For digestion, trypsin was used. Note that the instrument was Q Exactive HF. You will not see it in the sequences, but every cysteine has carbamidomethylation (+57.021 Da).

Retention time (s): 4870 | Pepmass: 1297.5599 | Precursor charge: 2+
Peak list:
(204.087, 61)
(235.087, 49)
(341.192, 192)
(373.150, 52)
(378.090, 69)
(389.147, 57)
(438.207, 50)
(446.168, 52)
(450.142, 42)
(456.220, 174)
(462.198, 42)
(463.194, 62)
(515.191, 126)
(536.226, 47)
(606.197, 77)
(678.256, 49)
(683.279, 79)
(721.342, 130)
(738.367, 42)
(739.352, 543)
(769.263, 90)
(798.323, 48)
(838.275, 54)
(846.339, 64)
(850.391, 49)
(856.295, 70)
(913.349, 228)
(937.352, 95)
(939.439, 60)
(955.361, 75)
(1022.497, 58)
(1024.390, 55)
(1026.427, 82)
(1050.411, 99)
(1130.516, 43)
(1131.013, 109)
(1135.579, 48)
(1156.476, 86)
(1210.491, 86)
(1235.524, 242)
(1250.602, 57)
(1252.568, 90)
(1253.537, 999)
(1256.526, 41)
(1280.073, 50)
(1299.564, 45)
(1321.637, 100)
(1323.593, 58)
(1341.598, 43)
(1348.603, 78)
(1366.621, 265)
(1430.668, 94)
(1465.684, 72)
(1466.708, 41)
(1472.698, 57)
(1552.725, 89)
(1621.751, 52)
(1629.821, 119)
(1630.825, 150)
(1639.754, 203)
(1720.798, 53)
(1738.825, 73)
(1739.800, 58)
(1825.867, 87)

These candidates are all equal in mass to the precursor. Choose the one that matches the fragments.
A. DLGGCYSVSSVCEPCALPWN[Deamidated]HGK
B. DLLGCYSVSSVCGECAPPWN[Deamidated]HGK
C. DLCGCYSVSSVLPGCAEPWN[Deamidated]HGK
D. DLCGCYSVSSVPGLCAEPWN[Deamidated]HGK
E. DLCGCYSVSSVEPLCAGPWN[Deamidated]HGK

The peptide is DLCGCYSVSSVLPGCAEPWN[Deamidated]HGK (C).

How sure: very high
Peak labels:
| m/z | ion |
|---|---|
| 341.192 | y3 |
| 378.090 | internal CGC |
| 389.147 | b3 |
| 438.207 | y4-H2O |
| 446.168 | b4 |
| 456.220 | y4 |
| 515.191 | internal PGCAE |
| 536.226 | internal PWN[Deamidated]H |
| 606.197 | b5 |
| 739.352 | y6 |
| 769.263 | b6 |
| 838.275 | b7-H2O |
| 850.391 | y7-H2O |
| 856.295 | b7 |
| 937.352 | b8-H2O |
| 939.439 | y8 |
| 955.361 | b8 |
| 1024.390 | b9-H2O |
| 1156.476 | y10 |
| 1210.491 | b11-H2O |
| 1235.524 | y11-H2O |
| 1253.537 | y11 |
| 1323.593 | b12-H2O |
| 1341.598 | b12 |
| 1348.603 | y12-H2O |
| 1366.621 | y12 |
| 1465.684 | y13 |
| 1552.725 | y14 |
| 1621.751 | y15-H2O |
| 1639.754 | y15 |
| 1720.798 | y16-H2O |
| 1738.825 | y16 |
| 1825.867 | y17 |